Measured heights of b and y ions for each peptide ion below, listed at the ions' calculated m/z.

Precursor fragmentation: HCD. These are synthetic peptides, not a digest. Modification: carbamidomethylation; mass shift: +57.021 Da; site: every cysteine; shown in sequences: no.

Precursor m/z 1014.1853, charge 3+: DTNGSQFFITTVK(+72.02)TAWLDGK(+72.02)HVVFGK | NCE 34
mz 147.113 abund 100.0 <y1> | mz 204.134 abund 72.5 <y2> | mz 217.082 abund 63.8 <b2> |
mz 351.203 abund 86.0 <y3> | mz 388.146 abund 26.0 <b4> | mz 450.271 abund 76.9 <y4> |
mz 943.536 abund 88.0 <y8> | mz 1058.563 abund 72.2 <y9> | mz 1171.647 abund 84.7 <y10> |
mz 1357.726 abund 51.1 <y11> | mz 1428.763 abund 73.6 <y12> | mz 1529.811 abund 69.1 <y13> |
mz 1729.927 abund 42.3 <y14>

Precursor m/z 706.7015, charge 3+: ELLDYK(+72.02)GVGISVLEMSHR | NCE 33
mz 175.119 abund 25.0 <y1> | mz 243.134 abund 41.3 <b2> | mz 312.178 abund 8.3 <y2> |
mz 356.218 abund 3.2 <b3> | mz 386.692 abund 7.2 <y6(2+)> | mz 399.210 abund 18.1 <y3> |
mz 436.226 abund 4.1 <y7(2+)> | mz 471.245 abund 2.7 <b4> | mz 479.742 abund 10.1 <y8(2+)> |
mz 530.250 abund 31.9 <y4> | mz 536.284 abund 3.2 <y9(2+)> | mz 564.795 abund 9.1 <y10(2+)> |
mz 614.329 abund 3.5 <y11(2+)> | mz 642.840 abund 16.8 <y12(2+)> | mz 659.293 abund 45.1 <y5> |
mz 742.898 abund 19.2 <y13(2+)> | mz 772.377 abund 64.9 <y6> | mz 824.430 abund 11.3 <y14(2+)> |
mz 834.424 abund 3.2 <b6> | mz 871.445 abund 25.9 <y7> | mz 881.943 abund 7.8 <y15(2+)> |
mz 891.446 abund 2.0 <b7> | mz 938.485 abund 3.6 <y16(2+)> | mz 958.477 abund 100.0 <y8> |
mz 990.514 abund 2.4 <b8> | mz 1047.536 abund 3.1 <b9> | mz 1071.562 abund 16.6 <y9> |
mz 1128.583 abund 80.3 <y10> | mz 1227.651 abund 14.7 <y11> | mz 1284.673 abund 54.3 <y12> |
mz 1484.789 abund 4.6 <y13>

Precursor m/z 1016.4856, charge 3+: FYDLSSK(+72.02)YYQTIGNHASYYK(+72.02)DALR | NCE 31
mz 175.119 abund 14.1 <y1> | mz 288.203 abund 2.0 <y2> | mz 311.139 abund 27.4 <b2> |
mz 359.240 abund 18.2 <y3> | mz 419.227 abund 0.6 <y6(2+)> | mz 426.166 abund 100.0 <b3> |
mz 474.267 abund 4.5 <y4> | mz 539.250 abund 9.7 <b4> | mz 544.275 abund 1.2 <y8(2+)> |
mz 626.282 abund 6.4 <b5> | mz 648.323 abund 7.7 <y10(2+)> | mz 674.383 abund 5.1 <y5> |
mz 705.344 abund 1.9 <y11(2+)> | mz 713.314 abund 5.7 <b6> | mz 733.855 abund 9.7 <y12(2+)> |
mz 790.397 abund 9.4 <y13(2+)> | mz 837.446 abund 6.0 <y6> | mz 840.921 abund 12.4 <y14(2+)> |
mz 904.950 abund 5.8 <y15(2+)> | mz 913.430 abund 2.5 <b7> | mz 986.482 abund 31.5 <y16(2+)> |
mz 1000.510 abund 6.6 <y7> | mz 1068.013 abund 43.9 <y17(2+)> | mz 1076.494 abund 1.2 <b8> |
mz 1087.542 abund 14.6 <y8> | mz 1158.579 abund 16.4 <y9> | mz 1168.071 abund 16.3 <y18(2+)> |
mz 1211.587 abund 24.9 <y19(2+)> | mz 1255.103 abund 37.8 <y20(2+)> | mz 1287.595 abund 1.7 <b20(2+)> |
mz 1295.638 abund 6.3 <y10> | mz 1311.645 abund 11.6 <y21(2+)> | mz 1369.159 abund 16.7 <y22(2+)> |
mz 1409.681 abund 3.4 <y11> | mz 1450.691 abund 1.3 <y23(2+)> | mz 1466.702 abund 24.7 <y12> |
mz 1579.786 abund 6.0 <y13> | mz 1680.834 abund 6.0 <y14> | mz 1808.893 abund 2.1 <y15> |
mz 1971.956 abund 0.5 <y16>

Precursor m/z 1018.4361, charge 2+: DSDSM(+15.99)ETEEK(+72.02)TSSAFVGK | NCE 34
mz 147.113 abund 18.8 <y1> | mz 203.066 abund 9.0 <b2> | mz 204.134 abund 100.0 <y2> |
mz 303.203 abund 59.5 <y3> | mz 318.093 abund 14.6 <b3> | mz 405.125 abund 16.3 <b4> |
mz 450.271 abund 58.1 <y4> | mz 521.308 abund 24.1 <y5> | mz 552.161 abund 11.3 <b5> |
mz 608.340 abund 29.2 <y6> | mz 695.372 abund 37.6 <y7> | mz 782.251 abund 7.0 <b7> |
mz 796.420 abund 49.8 <y8> | mz 996.536 abund 30.5 <y9> | mz 1040.336 abund 8.9 <b9> |
mz 1125.579 abund 32.4 <y10> | mz 1240.452 abund 6.2 <b10> | mz 1254.621 abund 24.0 <y11> |
mz 1355.669 abund 39.4 <y12> | mz 1484.712 abund 21.5 <y13>

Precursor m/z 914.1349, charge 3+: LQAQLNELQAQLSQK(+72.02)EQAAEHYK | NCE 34
mz 147.113 abund 12.6 <y1> | mz 242.150 abund 100.0 <b2> | mz 310.176 abund 14.1 <y2> |
mz 313.187 abund 42.3 <b3> | mz 441.246 abund 22.6 <b4> | mz 447.235 abund 32.2 <y3> |
mz 554.330 abund 6.9 <b5> | mz 576.278 abund 12.5 <y4> | mz 588.288 abund 4.3 <y9(2+)> |
mz 647.315 abund 25.4 <y5> | mz 652.318 abund 6.2 <y10(2+)> | mz 668.373 abund 3.6 <b6> |
mz 695.833 abund 3.9 <y11(2+)> | mz 718.352 abund 24.8 <y6> | mz 752.376 abund 8.4 <y12(2+)> |
mz 797.415 abund 21.2 <b7> | mz 846.410 abund 15.4 <y7> | mz 851.923 abund 5.1 <y14(2+)> |
mz 910.499 abund 6.9 <b8> | mz 972.495 abund 7.1 <y16(2+)> | mz 975.453 abund 32.7 <y8> |
mz 1094.037 abund 5.8 <y18(2+)> | mz 1109.595 abund 4.4 <b10> | mz 1150.579 abund 4.8 <y19(2+)> |
mz 1175.569 abund 32.7 <y9> | mz 1250.127 abund 6.0 <y21(2+)> | mz 1303.628 abund 11.8 <y10> |
mz 1390.660 abund 54.7 <y11> | mz 1503.744 abund 30.4 <y12> | mz 1631.802 abund 11.8 <y13> |
mz 1702.839 abund 20.4 <y14> | mz 1830.898 abund 7.0 <y15>

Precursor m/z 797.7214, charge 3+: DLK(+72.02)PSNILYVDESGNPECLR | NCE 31
mz 175.119 abund 60.9 <y1> | mz 229.118 abund 11.9 <b2> | mz 288.203 abund 20.5 <y2> |
mz 364.185 abund 6.4 <b6(2+)> | mz 420.727 abund 25.0 <b7(2+)> | mz 429.234 abund 100.0 <b3> |
mz 477.269 abund 6.2 <b8(2+)> | mz 558.800 abund 4.5 <b9(2+)> | mz 613.319 abund 29.4 <b5> |
mz 727.362 abund 33.5 <b6> | mz 802.396 abund 3.4 <b14(2+)> | mz 832.901 abund 29.2 <y14(2+)> |
mz 840.446 abund 68.1 <b7> | mz 845.393 abund 38.3 <y7> | mz 859.418 abund 0.8 <b15(2+)> |
mz 889.923 abund 9.8 <y15(2+)> | mz 953.530 abund 23.9 <b8> | mz 1109.023 abund 1.9 <b19(2+)> |
mz 1116.594 abund 4.6 <b9>

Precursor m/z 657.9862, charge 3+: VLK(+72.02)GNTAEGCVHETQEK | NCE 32
mz 147.113 abund 100.0 <y1> | mz 213.160 abund 58.2 <b2> | mz 276.155 abund 31.1 <y2> |
mz 292.674 abund 5.1 <b5(2+)> | mz 404.214 abund 15.7 <y3> | mz 413.276 abund 56.9 <b3> |
mz 435.719 abund 8.6 <y7(2+)> | mz 470.297 abund 13.0 <b4> | mz 505.262 abund 41.8 <y4> |
mz 515.735 abund 6.8 <y8(2+)> | mz 544.245 abund 8.8 <y9(2+)> | mz 608.767 abund 10.9 <y10(2+)> |
mz 634.304 abund 37.7 <y5> | mz 669.827 abund 11.6 <b12(2+)> | mz 685.388 abund 2.4 <b6> |
mz 694.809 abund 10.6 <y12(2+)> | mz 756.425 abund 3.1 <b7> | mz 771.363 abund 68.6 <y6> |
mz 780.341 abund 12.2 <y14(2+)> | mz 870.432 abund 18.4 <y7> | mz 942.489 abund 1.7 <b9> |
mz 1087.484 abund 23.0 <y9>